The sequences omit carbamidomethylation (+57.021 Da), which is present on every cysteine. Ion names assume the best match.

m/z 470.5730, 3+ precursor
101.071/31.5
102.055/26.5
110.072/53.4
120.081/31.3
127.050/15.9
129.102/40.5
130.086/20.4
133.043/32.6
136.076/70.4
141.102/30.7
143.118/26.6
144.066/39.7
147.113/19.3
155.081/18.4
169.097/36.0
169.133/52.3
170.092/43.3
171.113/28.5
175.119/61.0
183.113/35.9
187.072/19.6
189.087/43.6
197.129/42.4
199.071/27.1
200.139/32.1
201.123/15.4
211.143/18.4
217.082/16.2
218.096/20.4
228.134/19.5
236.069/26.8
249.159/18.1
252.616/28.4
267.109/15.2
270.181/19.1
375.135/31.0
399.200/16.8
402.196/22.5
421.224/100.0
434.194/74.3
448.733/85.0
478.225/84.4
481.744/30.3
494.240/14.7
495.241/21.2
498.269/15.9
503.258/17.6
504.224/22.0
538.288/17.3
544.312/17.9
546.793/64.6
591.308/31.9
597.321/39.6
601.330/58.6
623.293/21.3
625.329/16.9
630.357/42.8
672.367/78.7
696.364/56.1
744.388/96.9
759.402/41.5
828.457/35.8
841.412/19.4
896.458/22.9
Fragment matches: E immonium (102.055) | H immonium (110.072) | a2 (189.087) | b2-H2O (199.071) | y2-H2O (211.143) | b2 (217.082) | y4-NH3++ (228.134) | b8++ (434.194) | y8++ (448.733) | y9++ (498.269) | b10-H2O++ (504.224) | y10++ (546.793) | y11++ (597.321) | y6 (630.357) | y7 (759.402) | y8 (896.458)
Peptide: DTTPVHESASRPL
Estimated probability: 99%
PTMs: none
Mass error: +1.8 ppm
Neutral mass: 1408.697 Da
Order not fixed by the main ion series: D1-T2, A9-L13

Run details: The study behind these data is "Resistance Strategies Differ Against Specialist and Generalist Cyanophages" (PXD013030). The digestion used trypsin. The fragmentation method was HCD, and the measurements were made on Q Exactive.